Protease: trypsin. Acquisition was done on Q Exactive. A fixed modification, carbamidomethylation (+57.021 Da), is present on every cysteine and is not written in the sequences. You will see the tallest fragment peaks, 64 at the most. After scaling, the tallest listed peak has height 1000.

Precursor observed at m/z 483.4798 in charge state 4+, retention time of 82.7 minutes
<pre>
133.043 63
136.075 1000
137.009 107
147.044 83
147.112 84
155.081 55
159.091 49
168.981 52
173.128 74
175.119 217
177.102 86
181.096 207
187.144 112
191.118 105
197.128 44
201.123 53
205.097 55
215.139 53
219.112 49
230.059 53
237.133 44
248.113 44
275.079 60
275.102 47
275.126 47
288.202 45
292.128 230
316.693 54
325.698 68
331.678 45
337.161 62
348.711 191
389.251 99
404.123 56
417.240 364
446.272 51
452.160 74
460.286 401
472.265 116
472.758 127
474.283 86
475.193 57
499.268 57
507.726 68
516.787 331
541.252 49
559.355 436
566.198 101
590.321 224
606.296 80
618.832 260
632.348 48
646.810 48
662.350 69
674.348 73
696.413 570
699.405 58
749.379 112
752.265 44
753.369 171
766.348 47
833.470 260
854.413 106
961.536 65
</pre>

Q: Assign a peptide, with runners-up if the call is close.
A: YQCNEGFAQHHVATIR
Confidence in the match: 99%

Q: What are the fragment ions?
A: 133.043 = imm C(cam); 136.075 = imm Y; 175.119 = y1+; 177.102 = GF-CO internal; 187.144 = TI-CO internal; 191.118 = FA-CO internal; 197.128 = TI-H2O internal; 205.097 = GF internal; 215.139 = TI internal; 219.112 = FA internal; 237.133 = HV internal; 275.079 = CN internal; 275.102 = b2-NH3+; 275.126 = HH internal; 288.202 = y2+; 292.128 = b2+; 337.161 = AQH internal; 348.711 = y6++; 389.251 = y3+; 404.123 = CNE internal; 417.240 = y7++; 452.160 = b3+; 460.286 = y4+; 472.265 = y8-H2O++; 472.758 = y8-NH3++; 516.787 = y9++; 559.355 = y5+; 566.198 = b4+; 590.321 = y10++; 618.832 = y11++; 674.348 = y12-H2O++; 696.413 = y6+; 752.265 = b6+; 833.470 = y7+; 961.536 = y8+